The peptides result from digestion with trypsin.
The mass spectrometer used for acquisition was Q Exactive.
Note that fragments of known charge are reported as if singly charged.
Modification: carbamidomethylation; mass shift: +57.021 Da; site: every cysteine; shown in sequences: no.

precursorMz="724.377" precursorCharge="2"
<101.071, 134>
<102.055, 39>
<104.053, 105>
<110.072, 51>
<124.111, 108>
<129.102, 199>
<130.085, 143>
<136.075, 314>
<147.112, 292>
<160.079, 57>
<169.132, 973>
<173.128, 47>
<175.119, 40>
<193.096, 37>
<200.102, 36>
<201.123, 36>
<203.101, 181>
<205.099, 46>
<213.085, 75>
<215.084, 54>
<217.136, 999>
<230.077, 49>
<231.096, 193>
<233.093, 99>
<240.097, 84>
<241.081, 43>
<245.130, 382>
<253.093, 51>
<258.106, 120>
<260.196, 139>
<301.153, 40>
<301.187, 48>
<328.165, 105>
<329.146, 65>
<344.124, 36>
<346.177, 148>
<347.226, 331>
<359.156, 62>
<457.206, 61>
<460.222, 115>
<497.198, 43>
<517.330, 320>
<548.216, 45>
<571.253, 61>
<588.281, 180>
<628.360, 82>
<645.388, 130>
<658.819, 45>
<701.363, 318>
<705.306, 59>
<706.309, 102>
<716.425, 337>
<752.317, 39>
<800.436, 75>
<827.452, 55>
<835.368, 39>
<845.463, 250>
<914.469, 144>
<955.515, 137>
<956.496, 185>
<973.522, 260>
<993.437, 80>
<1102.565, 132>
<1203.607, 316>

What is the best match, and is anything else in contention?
{"IMTEQEAQGLSLK": "99%"}

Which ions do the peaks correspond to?
101.071 Q immonium; 102.055 E immonium; 104.053 M immonium; 129.102 y1-H2O; 130.085 y1-NH3; 147.112 y1; 173.128 LS-CO internal; 200.102 AQ internal; 201.123 LS internal; 203.101 TE-CO internal; 205.099 MT-CO internal; 213.085 TE-H2O internal; 215.084 MT-H2O internal; 217.136 a2; 231.096 TE internal; 233.093 MT internal; 240.097 EQ-H2O internal; 245.130 b2; 258.106 EQ internal; 260.196 y2; 328.165 b3-H2O; 329.146 QEA internal; 346.177 b3; 347.226 y3; 359.156 TEQ internal; 457.206 b4-H2O; 517.330 y5; 628.360 y6-NH3; 645.388 y6; 658.819 y12-H2O^2; 716.425 y7; 827.452 y8-H2O; 845.463 y8; 955.515 y9-H2O; 956.496 y9-NH3; 973.522 y9; 1102.565 y10; 1203.607 y11